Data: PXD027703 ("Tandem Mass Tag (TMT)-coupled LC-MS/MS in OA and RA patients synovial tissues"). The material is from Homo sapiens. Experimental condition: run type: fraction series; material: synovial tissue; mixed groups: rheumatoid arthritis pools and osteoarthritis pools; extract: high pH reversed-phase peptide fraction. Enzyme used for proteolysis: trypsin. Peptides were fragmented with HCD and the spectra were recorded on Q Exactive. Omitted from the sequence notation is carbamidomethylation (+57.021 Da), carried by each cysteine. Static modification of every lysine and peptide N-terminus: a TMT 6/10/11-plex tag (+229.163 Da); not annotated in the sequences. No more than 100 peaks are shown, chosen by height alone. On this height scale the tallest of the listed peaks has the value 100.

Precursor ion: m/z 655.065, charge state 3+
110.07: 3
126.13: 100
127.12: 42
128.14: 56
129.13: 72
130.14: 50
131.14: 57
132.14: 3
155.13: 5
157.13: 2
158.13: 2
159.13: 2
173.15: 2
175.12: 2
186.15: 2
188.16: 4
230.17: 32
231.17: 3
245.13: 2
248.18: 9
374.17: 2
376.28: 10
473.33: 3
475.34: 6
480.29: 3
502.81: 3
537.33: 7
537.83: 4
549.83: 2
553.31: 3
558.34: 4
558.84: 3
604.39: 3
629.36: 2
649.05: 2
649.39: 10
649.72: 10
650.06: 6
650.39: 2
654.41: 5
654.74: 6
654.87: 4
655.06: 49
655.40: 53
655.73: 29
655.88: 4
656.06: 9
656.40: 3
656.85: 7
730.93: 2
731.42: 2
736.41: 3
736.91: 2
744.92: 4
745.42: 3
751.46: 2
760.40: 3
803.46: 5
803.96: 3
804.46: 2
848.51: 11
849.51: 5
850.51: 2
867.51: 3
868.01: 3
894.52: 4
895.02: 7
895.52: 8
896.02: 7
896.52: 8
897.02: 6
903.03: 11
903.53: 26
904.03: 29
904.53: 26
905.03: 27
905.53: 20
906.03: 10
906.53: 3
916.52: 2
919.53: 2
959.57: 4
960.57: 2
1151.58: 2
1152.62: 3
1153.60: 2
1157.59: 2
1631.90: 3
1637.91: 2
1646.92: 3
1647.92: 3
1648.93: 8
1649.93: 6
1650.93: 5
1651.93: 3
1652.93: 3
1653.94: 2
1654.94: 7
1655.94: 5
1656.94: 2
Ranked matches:
* GKWERPFEVK, 0.99
Molecular formula: C84[13C]12H150N19[15N]3O21; Intensity explained: 64%; Bonds covered: 6 of 9; Species: Homo sapiens; Observed mass: 1962.173 Da
Ions assigned: 126.13 reporter, 127.12 reporter, 128.14 reporter, 129.13 reporter, 130.14 reporter, 131.14 reporter, 132.14 reporter isotope, 230.17 intact tag, 231.17 intact tag isotope, 374.17 int(PFE), 376.28 y1, 475.34 y2, 480.29 b4++, 502.81 y6++, 549.83 b5-NH3++, 558.34 b5++, 558.84 b5++ isotope, 604.39 y3, 649.05 parent-H2O+++, 649.39 parent-NH3+++, 649.72 parent-NH3+++ isotope, 650.06 parent-NH3+++ 2nd isotope, 650.39 parent-NH3+++ 3rd isotope, 655.06 parent+++, 655.40 parent+++ isotope, 655.73 parent+++ 2nd isotope, 656.06 parent+++ 3rd isotope, 736.41 b8-NH3++, 736.91 b8-NH3++ isotope, 744.92 b8++, 745.42 b8++ isotope, 751.46 y4, 848.51 y5, 849.51 y5 isotope, 850.51 y5 2nd isotope, 959.57 b4, 960.57 b4 isotope